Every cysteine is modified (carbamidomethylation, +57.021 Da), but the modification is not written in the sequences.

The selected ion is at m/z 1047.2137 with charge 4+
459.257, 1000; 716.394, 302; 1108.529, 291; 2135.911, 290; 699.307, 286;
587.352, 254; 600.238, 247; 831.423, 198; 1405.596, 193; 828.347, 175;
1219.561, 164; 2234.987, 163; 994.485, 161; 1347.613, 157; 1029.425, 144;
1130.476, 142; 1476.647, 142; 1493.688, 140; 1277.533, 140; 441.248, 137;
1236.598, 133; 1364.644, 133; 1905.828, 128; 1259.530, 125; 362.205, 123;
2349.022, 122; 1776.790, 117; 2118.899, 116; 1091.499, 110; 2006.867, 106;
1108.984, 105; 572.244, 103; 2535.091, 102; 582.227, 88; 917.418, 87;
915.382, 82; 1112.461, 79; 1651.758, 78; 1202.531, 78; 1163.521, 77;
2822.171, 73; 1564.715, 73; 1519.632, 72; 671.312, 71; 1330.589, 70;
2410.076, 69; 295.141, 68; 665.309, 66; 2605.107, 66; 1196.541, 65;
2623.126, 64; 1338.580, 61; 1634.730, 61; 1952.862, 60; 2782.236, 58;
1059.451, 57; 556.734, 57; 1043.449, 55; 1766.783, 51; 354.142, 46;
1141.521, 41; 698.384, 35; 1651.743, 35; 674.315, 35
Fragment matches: 362.205 = y3 +SQK | 459.257 = y4 +P | 716.394 = y6 +KE | 831.423 = y7 +D | 994.485 = y8 +Y | 1108.529 = y9 +N | 1236.598 = y10 +Q | 1364.644 = y11 +Q | 1493.688 = y12 +E | 1564.715 = y13 +A | 1651.758 = y14 +S | 1766.783 = y15 +D | 2410.076 = y21 | 600.238 = b6 | 699.307 = b7 +V | 828.347 = b8 +E | 915.382 = b9 +S | 1029.425 = b10 +N | 1130.476 = b11 +T | 1277.533 = b12 +F | 1405.596 = b13 +Q | 1519.632 = b14 +N | 1776.790 = b16 +KE | 1905.828 = b17 +E | 2006.867 = b18 +T | 2135.911 = b19 +E | 2234.987 = b20 +V | 2349.022 = b21 +N | 2535.091 = b23 +AD | 441.248 = y4-H2O | 698.384 = y6-H2O | 1091.499 = y9-NH3 | 1219.561 = y10-NH3 | 1347.613 = y11-NH3 | 674.315 = y11-NH3^2 | 1476.647 = y12-NH3 | 1634.730 = y14-NH3 | 1196.541 = y21-H2O^2 | 582.227 = b6-H2O | 1112.461 = b11-H2O | 556.734 = b11-H2O^2 | 1259.530 = b12-H2O | 2118.899 = b19-NH3 | 1059.451 = b19-H2O^2 | 1108.984 = b20-H2O^2 | 2605.107 = b24-NH3 | 1338.580 = b25-NH3^2 | 572.244 = a6 | 671.312 = a7
ID: SSSNSHVESNTFQNKEETEVNADSAEQQNYDKEPSQK, probable
Modified residues: none; Elemental formula: C170H261N51O73; Theoretical neutral mass: 4184.8279 Da; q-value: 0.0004; Source protein: Uncharacterized protein (PF3D7_1353100, Q8IDG9); Residues: 121-157; Neutral mass: 4184.826 Da

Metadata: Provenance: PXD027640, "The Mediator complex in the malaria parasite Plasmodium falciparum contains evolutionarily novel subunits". organism=Plasmodium falciparum 3D7. The sample: strain: 3D7; genotype: PfMed31 HA-tagged; treatment: bait: PfMed31-HA. Protease used: trypsin. Spectra were acquired on Q Exactive.